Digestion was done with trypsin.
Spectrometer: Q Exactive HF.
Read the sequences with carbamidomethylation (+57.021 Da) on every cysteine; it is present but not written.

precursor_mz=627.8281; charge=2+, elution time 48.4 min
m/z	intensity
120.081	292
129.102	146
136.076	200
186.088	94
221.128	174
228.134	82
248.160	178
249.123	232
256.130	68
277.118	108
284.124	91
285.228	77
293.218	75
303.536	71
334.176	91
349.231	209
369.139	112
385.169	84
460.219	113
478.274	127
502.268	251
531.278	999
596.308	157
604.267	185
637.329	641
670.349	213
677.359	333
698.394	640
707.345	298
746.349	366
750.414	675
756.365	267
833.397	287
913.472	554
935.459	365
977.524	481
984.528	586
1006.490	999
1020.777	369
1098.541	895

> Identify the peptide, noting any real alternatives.
GVNAYLGEYIR 99%

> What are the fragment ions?
ion	m/z
y9	1098.541
y6	750.414
y5	637.329
y8	984.528
y7	913.472
immonium Y	136.076
a2	129.102
int YLG	334.176

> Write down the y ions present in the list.
y5, y6, y7, y8 and y9.